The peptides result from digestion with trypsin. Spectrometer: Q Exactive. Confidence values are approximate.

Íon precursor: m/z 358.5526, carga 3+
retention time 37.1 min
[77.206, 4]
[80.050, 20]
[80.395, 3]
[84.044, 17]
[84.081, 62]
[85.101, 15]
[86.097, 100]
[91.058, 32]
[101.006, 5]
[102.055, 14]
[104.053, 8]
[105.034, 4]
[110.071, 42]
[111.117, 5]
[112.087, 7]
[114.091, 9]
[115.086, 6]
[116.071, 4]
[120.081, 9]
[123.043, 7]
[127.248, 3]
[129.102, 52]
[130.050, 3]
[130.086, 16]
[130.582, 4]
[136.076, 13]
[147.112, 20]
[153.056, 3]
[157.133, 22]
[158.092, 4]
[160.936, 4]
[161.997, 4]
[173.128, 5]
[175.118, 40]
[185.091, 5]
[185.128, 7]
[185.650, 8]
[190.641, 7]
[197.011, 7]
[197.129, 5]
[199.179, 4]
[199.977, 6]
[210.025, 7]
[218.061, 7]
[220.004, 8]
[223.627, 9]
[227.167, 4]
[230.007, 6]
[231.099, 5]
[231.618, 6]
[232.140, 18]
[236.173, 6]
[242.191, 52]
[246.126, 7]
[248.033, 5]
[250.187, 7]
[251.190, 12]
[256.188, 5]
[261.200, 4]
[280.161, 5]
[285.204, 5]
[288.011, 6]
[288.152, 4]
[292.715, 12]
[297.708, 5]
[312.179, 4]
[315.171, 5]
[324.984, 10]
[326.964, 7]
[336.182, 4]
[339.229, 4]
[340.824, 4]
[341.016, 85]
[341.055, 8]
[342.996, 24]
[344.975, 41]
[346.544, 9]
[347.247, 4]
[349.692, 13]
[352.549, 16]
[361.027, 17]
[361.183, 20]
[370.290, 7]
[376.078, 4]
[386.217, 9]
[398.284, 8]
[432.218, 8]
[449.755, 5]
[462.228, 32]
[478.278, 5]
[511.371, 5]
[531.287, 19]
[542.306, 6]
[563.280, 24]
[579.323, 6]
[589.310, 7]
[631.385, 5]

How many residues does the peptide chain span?
Length: 9 residues.

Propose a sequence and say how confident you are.
RKILTTEGR (99%)

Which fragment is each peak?
ion	m/z
immonium E-H2O	84.044
immonium K-NH3	84.081
immonium L/I	86.097
immonium E	102.055
immonium R-NH3	112.087
y(1)-NH3	158.092
y(1)	175.118
b(3)-H2O(2+)	190.641
y(4)(2+)	231.618
y(2)	232.140
b(4)(2+)	256.188
b(2)	285.204
b(5)-H2O(2+)	297.708
parent-H2O(3+)	352.549
y(3)	361.183
a(3)	370.290
y(7)-H2O(2+)	386.217
b(3)	398.284
y(4)	462.228
b(4)	511.371
y(5)	563.280